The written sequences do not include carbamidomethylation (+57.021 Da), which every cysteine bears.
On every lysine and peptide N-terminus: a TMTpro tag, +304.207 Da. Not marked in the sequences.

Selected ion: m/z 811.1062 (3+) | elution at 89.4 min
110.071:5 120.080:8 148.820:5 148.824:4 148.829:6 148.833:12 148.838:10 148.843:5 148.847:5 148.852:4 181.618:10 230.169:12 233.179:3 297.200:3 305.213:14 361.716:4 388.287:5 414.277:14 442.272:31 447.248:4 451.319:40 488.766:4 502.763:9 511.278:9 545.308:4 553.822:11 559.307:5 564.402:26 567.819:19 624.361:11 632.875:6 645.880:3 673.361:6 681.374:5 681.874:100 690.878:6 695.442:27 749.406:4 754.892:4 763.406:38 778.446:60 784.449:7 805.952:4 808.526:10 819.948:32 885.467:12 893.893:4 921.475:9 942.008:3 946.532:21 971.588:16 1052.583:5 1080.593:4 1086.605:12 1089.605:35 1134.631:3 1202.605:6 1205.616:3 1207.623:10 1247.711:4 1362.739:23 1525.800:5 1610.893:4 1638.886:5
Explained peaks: 451.319 y1 +K, 564.402 y2 +L, 695.442 y3 +M, 808.526 y4 +L, 971.588 y5 +Y, 1086.605 y6 +D, 442.272 b1 +H, 946.532 y13-H3PO4 2+, 447.248 b5-H3PO4 2+, 511.278 b6-H3PO4 2+, 1134.631 b7-H3PO4, 567.819 b7-H3PO4 2+, 1247.711 b8-H3PO4, 624.361 b8-H3PO4 2+, 1362.739 b9-H3PO4, 681.874 b9-H3PO4 2+, 1525.800 b10-H3PO4, 763.406 b10-H3PO4 2+, 1638.886 b11-H3PO4, 819.948 b11-H3PO4 2+, 885.467 b12-H3PO4 2+, 942.008 b13-H3PO4 2+, 414.277 a1, 778.446 p-H3PO4 3+, 110.071 imm(H), 305.213 tag ion
Assignment: HPS[Phospho]REQLIDYLMLK
Confidence in the match: firm
Close rivals: none in contention
Modified residues: phosphorylation on S3 | Elemental formula: C94[13C]14H178N23[15N]4O31PS | Theoretical neutral mass: 2430.2991 Da | Mass error: -1.0 ppm | Bonds covered: 7 of 13 | Species: Homo sapiens | Measured neutral mass: 2430.297 Da

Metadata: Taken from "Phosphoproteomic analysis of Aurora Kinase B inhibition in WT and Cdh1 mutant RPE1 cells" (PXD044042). Derived from Homo sapiens. Enzyme: trypsin. How were the spectra acquired? On Orbitrap Eclipse, using HCD.